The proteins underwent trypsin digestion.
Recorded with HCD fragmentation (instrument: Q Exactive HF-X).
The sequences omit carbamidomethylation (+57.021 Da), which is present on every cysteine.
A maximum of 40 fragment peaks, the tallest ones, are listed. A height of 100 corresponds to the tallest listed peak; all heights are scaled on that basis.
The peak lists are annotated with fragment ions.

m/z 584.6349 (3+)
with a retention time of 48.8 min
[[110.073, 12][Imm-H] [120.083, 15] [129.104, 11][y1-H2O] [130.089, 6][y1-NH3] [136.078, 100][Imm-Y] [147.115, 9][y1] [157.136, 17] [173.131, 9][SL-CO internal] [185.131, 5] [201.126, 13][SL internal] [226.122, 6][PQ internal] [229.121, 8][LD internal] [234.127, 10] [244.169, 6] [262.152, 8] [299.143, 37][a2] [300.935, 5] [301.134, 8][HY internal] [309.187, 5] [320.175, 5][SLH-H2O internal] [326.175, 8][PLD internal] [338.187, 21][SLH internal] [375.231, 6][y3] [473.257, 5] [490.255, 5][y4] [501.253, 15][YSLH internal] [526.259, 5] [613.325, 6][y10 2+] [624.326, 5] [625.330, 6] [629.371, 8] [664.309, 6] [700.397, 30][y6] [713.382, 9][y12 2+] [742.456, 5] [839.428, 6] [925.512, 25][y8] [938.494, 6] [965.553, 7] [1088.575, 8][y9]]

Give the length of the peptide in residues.
The peptide is 14 residues long.

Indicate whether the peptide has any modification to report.
The answer is no.

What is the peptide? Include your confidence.
YYSLHYPQPLDIDK, probability 0.99

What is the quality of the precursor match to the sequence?
Since the calculated m/z is 584.6262, the error works out to +15.0 ppm.